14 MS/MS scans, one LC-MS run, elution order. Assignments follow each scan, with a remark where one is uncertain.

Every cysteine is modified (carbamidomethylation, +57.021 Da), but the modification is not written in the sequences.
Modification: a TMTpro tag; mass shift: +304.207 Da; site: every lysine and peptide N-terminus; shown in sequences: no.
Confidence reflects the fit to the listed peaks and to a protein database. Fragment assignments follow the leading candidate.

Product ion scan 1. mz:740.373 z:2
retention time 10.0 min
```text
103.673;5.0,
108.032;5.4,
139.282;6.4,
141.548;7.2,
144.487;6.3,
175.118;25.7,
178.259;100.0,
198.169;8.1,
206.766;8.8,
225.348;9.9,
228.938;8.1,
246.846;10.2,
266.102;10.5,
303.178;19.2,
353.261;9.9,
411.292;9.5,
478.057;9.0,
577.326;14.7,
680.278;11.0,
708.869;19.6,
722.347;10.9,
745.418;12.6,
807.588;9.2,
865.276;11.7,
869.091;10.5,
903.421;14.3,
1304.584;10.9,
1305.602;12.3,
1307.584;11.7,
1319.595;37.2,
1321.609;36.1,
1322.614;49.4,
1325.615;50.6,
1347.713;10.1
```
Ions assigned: 175.118 (y1) | 303.178 (y2) | 577.326 (b3) | 745.418 (b5) | 903.421 (y8)
Proposed peptide: GQSPASSEEQR (favoured)

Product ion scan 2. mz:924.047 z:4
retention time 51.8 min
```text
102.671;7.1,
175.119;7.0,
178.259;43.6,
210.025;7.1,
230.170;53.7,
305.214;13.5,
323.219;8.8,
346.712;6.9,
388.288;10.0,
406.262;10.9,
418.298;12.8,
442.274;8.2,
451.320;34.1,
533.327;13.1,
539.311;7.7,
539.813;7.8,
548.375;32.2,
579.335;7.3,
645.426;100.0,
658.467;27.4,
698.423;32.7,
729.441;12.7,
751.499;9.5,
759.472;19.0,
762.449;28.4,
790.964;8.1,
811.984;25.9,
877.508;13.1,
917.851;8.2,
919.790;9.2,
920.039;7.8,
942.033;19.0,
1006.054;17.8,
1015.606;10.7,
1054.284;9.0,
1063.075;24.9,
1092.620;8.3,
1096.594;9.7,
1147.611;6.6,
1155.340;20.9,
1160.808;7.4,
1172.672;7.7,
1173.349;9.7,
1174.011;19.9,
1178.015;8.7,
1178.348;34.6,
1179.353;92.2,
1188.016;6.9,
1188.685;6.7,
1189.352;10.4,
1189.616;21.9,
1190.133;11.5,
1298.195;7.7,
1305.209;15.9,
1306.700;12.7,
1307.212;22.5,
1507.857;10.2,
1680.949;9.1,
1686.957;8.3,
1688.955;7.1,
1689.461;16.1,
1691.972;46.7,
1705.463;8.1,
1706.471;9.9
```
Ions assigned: no ion series assigned
Proposed peptide: no peptide assigned

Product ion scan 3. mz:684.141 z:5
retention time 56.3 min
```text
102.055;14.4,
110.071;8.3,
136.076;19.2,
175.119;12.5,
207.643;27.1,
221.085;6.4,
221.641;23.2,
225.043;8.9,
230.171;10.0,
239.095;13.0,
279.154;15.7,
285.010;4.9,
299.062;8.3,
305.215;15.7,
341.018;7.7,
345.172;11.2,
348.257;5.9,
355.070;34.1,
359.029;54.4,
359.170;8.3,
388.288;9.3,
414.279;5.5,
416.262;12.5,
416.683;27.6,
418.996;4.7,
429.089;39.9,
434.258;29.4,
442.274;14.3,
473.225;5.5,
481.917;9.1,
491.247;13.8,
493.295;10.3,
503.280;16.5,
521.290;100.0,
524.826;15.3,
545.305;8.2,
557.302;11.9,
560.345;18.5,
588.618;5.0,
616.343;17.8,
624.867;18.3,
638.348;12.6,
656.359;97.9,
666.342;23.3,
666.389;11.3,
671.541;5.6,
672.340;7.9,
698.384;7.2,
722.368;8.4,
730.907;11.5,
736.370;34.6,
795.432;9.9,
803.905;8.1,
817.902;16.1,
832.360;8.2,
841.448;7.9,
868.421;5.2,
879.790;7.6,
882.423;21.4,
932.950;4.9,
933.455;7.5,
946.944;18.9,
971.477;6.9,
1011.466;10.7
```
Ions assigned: 102.055 (imm. E) | 110.071 (imm. H) | 136.076 (imm. Y) | 175.119 (y1) | 221.641 (b1 2+) | 279.154 (b2 2+) | 305.215 (cleaved tag) | 359.170 (b3 2+) | 414.279 (a1) | 416.262 (y3) | 416.683 (b4 2+) | 442.274 (b1) | 473.225 (b5 2+) | 491.247 (b9 3+) | 524.826 (y6 2+) | 545.305 (y4) | 557.302 (b2) | 560.345 (y7 2+) | 588.618 (b11 3+) | 616.343 (y5) | 624.867 (y8 2+) | 666.389 (y9-CH4SO 2+) | 672.340 (b8 2+) | 698.384 (y9 2+) | 736.370 (b9 2+) | 817.902 (b10 2+) | 832.360 (b4) | 882.423 (b11 2+) | 946.944 (b12 2+) | 1011.466 (b13 2+)
Proposed peptide: HDCDLLREQYEEEM(ox)EAKAELQR (secure)

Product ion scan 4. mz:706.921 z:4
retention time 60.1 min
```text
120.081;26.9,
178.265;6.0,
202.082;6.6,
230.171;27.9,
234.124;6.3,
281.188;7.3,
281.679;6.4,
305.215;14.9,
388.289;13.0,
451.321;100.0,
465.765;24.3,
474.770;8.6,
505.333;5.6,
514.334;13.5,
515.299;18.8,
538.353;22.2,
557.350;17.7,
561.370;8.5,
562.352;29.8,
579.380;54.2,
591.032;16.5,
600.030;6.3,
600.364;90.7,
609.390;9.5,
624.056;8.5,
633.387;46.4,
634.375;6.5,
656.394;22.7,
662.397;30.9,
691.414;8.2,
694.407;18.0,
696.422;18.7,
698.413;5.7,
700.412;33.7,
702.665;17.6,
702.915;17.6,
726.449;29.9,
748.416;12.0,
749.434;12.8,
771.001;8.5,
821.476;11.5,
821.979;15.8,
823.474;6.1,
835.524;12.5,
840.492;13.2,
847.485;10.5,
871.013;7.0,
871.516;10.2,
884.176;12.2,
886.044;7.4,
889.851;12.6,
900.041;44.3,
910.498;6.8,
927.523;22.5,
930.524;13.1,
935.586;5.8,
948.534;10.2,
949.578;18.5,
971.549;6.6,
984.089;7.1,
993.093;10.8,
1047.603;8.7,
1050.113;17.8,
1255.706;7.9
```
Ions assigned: 120.081 (imm. F) | 202.082 (int SN) | 281.679 (y2-NH3 2+) | 305.215 (cleaved tag) | 451.321 (y1) | 514.334 (b5 3+) | 557.350 (b6 3+) | 561.370 (y2-H2O) | 562.352 (y2-NH3) | 579.380 (y2) | 600.364 (b7 3+) | 633.387 (b8 3+) | 662.397 (b9 3+) | 700.412 (b10 3+) | 702.665 (parent-NH3 4+) | 702.915 (parent-NH3 4+ isotope) | 726.449 (y3) | 749.434 (b11 3+) | 771.001 (b5 2+) | 835.524 (b6 2+) | 840.492 (y4) | 900.041 (b7 2+) | 910.498 (y5-NH3) | 927.523 (y5) | 949.578 (b8 2+) | 984.089 (b9-H2O 2+) | 993.093 (b9 2+) | 1050.113 (b10 2+)
Proposed peptide: KKELEEEVSNFQK (secure)

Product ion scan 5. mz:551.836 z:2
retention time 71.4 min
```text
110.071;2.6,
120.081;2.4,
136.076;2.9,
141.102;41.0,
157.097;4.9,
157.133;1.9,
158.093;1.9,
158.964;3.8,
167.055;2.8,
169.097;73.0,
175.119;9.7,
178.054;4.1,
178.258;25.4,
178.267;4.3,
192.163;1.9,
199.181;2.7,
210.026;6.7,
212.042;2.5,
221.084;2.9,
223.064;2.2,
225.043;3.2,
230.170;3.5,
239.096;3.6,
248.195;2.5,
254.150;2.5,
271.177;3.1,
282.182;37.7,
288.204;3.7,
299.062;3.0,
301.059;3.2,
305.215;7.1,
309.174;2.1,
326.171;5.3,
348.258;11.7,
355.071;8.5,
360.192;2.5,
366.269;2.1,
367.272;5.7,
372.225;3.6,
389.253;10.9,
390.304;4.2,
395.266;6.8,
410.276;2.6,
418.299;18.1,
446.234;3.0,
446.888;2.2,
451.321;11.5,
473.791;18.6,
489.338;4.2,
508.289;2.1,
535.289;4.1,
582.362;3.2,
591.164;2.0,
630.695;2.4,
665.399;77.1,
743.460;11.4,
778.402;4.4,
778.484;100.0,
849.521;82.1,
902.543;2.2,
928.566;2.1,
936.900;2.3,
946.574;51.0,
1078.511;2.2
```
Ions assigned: no ion series assigned
Proposed peptide: unidentified

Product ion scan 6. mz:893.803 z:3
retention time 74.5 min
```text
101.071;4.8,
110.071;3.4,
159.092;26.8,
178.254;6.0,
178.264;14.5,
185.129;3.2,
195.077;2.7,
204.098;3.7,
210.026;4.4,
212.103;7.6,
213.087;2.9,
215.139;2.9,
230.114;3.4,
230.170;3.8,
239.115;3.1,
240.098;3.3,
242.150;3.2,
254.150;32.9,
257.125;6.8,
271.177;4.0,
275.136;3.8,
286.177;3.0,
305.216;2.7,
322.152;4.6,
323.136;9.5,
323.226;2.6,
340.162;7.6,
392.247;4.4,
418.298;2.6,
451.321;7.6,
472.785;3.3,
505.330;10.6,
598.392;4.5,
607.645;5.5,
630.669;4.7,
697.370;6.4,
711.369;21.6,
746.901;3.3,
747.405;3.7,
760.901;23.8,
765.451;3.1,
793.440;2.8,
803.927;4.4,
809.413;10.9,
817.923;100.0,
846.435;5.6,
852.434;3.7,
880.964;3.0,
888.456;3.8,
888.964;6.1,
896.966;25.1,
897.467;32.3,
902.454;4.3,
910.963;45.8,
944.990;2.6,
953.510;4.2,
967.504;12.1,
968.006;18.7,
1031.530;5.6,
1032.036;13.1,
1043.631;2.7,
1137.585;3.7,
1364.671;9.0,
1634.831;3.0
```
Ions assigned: no ion series assigned
Proposed peptide: no confident match

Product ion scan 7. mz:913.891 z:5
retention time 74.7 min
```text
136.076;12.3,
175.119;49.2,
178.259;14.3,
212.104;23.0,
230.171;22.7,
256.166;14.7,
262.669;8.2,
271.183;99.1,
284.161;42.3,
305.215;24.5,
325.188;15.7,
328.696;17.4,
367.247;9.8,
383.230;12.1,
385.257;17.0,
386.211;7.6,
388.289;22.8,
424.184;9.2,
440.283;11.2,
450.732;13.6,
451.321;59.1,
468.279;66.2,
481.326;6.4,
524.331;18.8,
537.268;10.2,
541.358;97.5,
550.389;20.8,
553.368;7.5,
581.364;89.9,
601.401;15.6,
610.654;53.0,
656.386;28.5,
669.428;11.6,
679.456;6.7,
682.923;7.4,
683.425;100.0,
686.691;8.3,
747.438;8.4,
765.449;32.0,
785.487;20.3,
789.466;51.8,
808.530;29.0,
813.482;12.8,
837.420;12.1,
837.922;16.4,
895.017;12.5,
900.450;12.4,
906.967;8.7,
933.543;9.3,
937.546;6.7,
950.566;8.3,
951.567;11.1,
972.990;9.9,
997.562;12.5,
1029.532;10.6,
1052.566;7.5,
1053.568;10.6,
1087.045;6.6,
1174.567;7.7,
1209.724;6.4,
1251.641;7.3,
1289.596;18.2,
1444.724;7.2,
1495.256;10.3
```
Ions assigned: no ion series assigned
Proposed peptide: unidentified

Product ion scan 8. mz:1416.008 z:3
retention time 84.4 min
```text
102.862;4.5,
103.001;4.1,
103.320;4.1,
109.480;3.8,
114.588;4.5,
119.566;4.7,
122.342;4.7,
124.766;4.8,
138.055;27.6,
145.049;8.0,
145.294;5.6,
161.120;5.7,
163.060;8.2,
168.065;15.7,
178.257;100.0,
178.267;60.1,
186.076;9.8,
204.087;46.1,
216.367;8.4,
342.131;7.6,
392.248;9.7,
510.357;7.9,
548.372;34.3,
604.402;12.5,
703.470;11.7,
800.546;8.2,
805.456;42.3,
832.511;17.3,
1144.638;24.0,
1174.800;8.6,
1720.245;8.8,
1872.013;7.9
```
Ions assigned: no ion series assigned
Proposed peptide: not identified

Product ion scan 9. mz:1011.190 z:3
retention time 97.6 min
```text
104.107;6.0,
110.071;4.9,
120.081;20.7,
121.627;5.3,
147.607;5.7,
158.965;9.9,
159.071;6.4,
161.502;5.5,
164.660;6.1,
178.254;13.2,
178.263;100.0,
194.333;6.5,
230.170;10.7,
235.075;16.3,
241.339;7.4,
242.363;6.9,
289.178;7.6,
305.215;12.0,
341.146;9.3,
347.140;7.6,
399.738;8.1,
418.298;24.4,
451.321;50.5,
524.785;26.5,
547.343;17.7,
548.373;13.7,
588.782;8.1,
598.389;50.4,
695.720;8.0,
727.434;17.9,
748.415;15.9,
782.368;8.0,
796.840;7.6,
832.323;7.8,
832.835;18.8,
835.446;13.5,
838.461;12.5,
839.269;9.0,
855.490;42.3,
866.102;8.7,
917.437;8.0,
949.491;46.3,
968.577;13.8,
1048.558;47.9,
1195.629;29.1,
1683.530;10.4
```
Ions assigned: no ion series assigned
Proposed peptide: unidentified
Several fragments fit a peptide of similar m/z: IEGGSSNVFSM(ox)FEQTQIQEFK (3+, m/z 1010.85): 451.321 (y1) | 547.343 (b2) | 598.389 (y2) | 727.434 (y3) | 748.415 (b5) | 835.446 (b6) | 855.490 (y4) | 949.491 (b7) | 968.577 (y5) | 1048.558 (b8) | 1195.629 (b9)

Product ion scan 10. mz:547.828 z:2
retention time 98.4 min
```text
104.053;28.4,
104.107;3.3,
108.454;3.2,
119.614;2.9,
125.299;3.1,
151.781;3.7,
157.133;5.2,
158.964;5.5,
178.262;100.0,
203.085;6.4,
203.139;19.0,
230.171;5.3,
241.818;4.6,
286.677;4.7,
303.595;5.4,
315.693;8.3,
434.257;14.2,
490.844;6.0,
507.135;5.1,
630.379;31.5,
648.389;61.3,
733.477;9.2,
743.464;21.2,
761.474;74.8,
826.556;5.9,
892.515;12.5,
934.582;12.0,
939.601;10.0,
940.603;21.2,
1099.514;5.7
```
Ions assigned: no ion series assigned
Proposed peptide: not identified

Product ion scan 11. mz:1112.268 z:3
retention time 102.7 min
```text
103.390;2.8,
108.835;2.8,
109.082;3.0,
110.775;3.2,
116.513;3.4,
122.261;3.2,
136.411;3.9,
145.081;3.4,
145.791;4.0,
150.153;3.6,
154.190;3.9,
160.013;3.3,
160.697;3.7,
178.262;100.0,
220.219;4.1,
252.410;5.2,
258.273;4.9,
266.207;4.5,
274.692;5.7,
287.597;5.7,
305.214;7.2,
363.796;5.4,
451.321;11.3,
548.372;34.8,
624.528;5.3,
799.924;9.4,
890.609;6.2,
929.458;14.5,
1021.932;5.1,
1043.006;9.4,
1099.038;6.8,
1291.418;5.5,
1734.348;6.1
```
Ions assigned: no ion series assigned
Proposed peptide: unidentified

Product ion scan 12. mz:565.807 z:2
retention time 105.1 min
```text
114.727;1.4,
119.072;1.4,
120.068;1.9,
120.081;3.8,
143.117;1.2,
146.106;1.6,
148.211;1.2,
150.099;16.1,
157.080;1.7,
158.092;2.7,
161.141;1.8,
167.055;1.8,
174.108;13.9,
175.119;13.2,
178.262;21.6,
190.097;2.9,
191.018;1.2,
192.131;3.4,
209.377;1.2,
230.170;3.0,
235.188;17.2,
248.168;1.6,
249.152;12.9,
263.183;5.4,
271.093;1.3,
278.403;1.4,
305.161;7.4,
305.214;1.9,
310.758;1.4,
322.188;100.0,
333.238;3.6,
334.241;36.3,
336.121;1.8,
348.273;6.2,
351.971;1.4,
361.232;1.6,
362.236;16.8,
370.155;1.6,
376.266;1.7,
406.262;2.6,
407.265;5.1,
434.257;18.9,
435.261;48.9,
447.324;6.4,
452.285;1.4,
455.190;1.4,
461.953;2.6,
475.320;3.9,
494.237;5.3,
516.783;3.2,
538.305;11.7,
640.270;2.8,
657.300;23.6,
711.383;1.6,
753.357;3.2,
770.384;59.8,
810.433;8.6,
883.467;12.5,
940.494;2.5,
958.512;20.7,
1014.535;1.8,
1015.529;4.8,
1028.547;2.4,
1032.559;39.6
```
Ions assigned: no ion series assigned
Proposed peptide: unidentified

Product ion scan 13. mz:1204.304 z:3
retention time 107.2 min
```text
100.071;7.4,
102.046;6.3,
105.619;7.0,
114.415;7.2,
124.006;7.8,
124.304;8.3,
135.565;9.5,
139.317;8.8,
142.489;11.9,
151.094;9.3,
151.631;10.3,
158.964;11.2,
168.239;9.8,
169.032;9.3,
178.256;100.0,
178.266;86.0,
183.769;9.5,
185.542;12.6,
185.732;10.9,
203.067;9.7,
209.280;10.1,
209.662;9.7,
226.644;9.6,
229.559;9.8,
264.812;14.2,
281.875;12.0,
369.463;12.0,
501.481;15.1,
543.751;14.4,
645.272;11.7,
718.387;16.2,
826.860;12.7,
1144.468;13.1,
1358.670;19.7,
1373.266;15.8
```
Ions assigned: no ion series assigned
Proposed peptide: no peptide assigned

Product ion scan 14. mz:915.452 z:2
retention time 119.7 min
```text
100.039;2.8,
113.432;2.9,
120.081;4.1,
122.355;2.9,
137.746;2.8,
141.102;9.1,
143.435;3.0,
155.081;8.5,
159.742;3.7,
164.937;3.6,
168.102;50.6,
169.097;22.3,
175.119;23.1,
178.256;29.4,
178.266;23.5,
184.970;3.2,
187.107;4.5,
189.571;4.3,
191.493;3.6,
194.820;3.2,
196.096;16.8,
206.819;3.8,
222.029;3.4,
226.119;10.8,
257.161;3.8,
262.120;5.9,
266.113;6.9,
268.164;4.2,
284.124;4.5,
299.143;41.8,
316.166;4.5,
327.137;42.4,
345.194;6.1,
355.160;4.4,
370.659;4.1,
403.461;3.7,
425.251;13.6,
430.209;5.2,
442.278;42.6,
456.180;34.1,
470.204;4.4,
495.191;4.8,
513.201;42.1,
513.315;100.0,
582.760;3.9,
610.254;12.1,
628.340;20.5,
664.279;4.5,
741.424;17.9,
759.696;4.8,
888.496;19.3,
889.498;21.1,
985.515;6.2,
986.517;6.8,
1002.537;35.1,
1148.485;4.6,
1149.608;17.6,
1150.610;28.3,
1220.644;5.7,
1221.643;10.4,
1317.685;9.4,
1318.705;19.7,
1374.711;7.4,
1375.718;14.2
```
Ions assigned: no ion series assigned
Proposed peptide: unknown

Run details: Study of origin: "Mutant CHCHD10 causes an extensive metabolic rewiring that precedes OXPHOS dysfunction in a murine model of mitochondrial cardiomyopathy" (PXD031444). Sample source (organism): Mus musculus. Experimental condition: material: heart. Enzyme used for proteolysis: trypsin. Instrument = Orbitrap Fusion Lumos; fragmentation = HCD.